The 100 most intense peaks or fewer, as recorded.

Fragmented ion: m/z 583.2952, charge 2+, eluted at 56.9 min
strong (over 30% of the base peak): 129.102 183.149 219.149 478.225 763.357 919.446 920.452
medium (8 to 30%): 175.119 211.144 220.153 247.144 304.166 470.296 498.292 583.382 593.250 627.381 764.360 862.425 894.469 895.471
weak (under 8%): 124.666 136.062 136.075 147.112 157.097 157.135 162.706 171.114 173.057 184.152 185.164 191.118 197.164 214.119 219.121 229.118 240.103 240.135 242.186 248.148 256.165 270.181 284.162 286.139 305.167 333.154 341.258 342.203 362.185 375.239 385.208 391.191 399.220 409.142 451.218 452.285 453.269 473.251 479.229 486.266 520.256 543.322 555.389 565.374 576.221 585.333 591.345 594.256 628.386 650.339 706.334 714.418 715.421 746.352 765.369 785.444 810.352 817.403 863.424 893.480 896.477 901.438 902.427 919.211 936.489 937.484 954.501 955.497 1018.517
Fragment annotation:
| m/z | ion |
|---|---|
| 175.119 | y1+ +R |
| 391.191 | y3+ +SE |
| 478.225 | y4+ +S |
| 593.250 | y5+ +D |
| 706.334 | y6+ +L |
| 763.357 | y7+ +G |
| 919.446 | y9+ +GV |
| 1018.517 | y10+ +V |
| 247.144 | b2+ +FV |
| 304.166 | b3+ +G |
| 862.425 | b9+ |
| 576.221 | y5-NH3+ |
| 901.438 | y9-H2O+ |
| 902.427 | y9-NH3+ |
| 451.218 | y9-H2O++ |
| 219.149 | a2+ |
| 129.102 | int. VG-CO |
| 157.097 | int. VG |
| 171.114 | int. GL |
| 214.119 | int. GVG |
| 229.118 | int. LD |
| 256.165 | int. VGV |
| 270.181 | int. VGL |
| 286.139 | int. GLD |
| 385.208 | int. VGLD |
| 220.153 | a2+ M+1 |
| 248.148 | b2+ M+1 |
| 305.167 | b3+ M+1 |
| 479.229 | y4+ M+1 |
| 594.256 | y5+ M+1 |
| 764.360 | y7+ M+1 |
| 765.369 | y7+ M+2 |
| 863.424 | b9+ M+1 |
| 920.452 | y9+ M+1 |
Best match: FVGVGLDSSER (confident)
Molecular formula: C50H80N14O18
Bond coverage: 10 of 10
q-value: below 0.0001
Source protein: Adenine deaminase (Rmet_0890, Q1LQ00)
Organism: Cupriavidus metallidurans
Neutral mass: 1164.576 Da
Order not fixed by the main ion series: none

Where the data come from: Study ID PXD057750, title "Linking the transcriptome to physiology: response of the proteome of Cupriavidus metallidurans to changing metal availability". Species: Cupriavidus metallidurans CH34. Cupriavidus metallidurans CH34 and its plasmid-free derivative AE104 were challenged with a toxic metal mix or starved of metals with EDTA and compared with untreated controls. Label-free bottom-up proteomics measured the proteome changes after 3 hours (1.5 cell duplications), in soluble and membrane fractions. Sample details: medium: Tris-buffered mineral salt medium with sodium gluconate. Protease for the digest: trypsin. The spectra come from Orbitrap Exploris 480, and fragmentation was by HCD.